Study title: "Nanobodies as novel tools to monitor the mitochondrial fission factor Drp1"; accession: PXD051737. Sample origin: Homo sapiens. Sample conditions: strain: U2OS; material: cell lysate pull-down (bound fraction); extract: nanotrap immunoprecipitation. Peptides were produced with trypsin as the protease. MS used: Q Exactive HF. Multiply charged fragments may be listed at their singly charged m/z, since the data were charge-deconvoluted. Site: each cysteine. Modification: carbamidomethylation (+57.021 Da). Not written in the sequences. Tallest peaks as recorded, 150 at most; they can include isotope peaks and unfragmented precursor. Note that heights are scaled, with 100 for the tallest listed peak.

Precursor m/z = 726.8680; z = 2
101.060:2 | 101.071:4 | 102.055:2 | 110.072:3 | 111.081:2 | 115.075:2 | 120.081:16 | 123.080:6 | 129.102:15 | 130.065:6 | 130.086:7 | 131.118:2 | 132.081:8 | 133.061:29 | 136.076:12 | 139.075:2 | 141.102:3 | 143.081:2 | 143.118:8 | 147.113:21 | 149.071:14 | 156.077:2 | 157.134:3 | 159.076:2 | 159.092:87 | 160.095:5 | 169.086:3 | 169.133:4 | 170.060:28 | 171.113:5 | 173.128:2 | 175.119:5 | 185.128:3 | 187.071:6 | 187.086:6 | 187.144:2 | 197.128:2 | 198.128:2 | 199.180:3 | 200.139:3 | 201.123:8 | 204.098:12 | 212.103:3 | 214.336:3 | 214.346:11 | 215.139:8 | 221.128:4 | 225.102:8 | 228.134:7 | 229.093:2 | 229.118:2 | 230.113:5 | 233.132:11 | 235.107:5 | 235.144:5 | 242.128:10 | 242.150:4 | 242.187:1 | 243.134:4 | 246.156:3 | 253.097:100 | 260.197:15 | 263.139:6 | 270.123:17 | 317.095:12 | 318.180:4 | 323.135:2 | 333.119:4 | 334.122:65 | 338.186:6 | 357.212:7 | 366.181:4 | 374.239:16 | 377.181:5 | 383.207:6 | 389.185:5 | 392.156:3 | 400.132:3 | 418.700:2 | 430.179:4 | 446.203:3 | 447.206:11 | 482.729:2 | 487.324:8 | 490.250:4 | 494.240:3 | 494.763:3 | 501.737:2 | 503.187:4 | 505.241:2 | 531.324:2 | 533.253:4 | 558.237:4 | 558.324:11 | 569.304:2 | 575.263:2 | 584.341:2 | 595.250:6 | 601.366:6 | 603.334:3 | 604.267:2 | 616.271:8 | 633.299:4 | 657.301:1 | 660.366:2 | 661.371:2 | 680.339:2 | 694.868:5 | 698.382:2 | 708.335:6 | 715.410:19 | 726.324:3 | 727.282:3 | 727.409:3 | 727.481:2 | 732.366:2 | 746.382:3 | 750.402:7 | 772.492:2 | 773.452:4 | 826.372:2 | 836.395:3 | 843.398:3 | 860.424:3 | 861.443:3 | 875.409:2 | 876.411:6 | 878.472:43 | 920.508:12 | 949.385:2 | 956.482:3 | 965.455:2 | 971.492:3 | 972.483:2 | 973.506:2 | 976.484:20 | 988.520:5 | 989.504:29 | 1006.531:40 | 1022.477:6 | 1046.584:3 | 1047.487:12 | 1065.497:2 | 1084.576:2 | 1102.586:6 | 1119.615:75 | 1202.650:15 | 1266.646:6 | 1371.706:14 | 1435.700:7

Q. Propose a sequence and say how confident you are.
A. WM[+15.9949]IQYNNLNLK - 99%

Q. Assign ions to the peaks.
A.
101.071  imm. Q
129.102  y1-H2O
130.086  y1-NH3
136.076  imm. Y
147.113  y1
159.092  imm. W
160.095  imm. W M+1
200.139  internal NL-CO
228.134  internal NL
229.093  internal NN
242.150  internal IQ
242.187  y2-H2O
260.197  y2
270.123  b2-CH4SO
334.122  b2
357.212  y3-NH3
374.239  y3
383.207  b3-CH4SO
389.185  internal M[+15.9949]IQ
392.156  internal YNN
447.206  b3
487.324  y4
505.241  internal YNNL
558.237  b4-NH3
575.263  b4
584.341  y5-NH3
601.366  y5
694.868  precursor-CH4SO²⁺
698.382  y6-NH3
715.410  y6
861.443  y7-NH3
878.472  y7
949.385  b7-NH3
989.504  y8-NH3
1006.531  y8
1102.586  y9-NH3
1119.615  y9
1202.650  y10-CH4SO
1266.646  y10

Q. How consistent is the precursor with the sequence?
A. We calculate m/z 726.8688, so the error is -1.2 ppm.